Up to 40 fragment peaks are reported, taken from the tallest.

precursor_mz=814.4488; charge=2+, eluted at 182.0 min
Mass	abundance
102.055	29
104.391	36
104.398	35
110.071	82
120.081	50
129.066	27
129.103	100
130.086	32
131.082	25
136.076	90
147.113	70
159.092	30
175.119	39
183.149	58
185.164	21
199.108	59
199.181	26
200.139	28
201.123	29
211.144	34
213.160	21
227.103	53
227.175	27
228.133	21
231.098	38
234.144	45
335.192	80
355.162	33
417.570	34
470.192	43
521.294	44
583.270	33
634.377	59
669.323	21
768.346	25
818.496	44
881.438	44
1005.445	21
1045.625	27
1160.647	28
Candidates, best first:
* LPEQDGGIAILSVTSK [high, 99%]
PTMs: none
Formula: C71H122N18O25
Explained intensity: 48%
Organism: Bordetella bronchiseptica
Interpreted peaks:
147.113	y1
234.144	y2
335.192	y3
521.294	y5
634.377	y6
818.496	y8
1045.625	y11
1160.647	y12
211.144	b2
583.270	b5
881.438	b9
129.103	y1-H2O
130.086	y1-NH3
183.149	a2
228.133	internal-GGI
355.162	internal-PEQ
102.055	imm(E)

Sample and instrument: The sample analysed here came from Bordetella bronchiseptica. The sample: material: cells; medium: Stainer-Scholte medium. Cleaved with trypsin. Analysis was carried out on Q Exactive.